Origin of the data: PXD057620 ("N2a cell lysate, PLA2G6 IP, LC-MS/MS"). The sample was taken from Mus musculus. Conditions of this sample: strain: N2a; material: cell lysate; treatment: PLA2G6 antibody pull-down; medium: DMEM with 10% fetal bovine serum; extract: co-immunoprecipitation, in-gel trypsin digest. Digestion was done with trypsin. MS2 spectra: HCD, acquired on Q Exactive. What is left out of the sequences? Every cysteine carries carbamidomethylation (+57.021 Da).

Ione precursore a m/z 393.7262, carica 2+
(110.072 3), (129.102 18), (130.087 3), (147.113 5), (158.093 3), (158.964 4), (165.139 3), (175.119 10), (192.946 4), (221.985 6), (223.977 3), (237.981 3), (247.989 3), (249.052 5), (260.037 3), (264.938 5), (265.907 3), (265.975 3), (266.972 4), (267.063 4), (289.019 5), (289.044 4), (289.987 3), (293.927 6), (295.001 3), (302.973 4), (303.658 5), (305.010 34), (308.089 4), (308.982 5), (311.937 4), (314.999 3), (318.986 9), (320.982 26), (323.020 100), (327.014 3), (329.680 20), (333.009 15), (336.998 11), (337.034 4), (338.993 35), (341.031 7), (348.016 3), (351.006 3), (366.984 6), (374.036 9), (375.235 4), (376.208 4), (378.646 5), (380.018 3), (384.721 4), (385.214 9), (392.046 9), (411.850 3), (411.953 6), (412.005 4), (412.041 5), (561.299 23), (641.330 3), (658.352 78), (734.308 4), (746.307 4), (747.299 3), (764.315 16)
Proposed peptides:
- KPGETVR - fair, 80%
Measured neutral mass: 785.438 Da
Peak labels:
y1-NH3+	158.093
y1+	175.119
y6++	329.680
y3+	375.235
parent-H2O++	384.721
parent-NH3++	385.214
y5+	561.299
y6-NH3+	641.330
y6+	658.352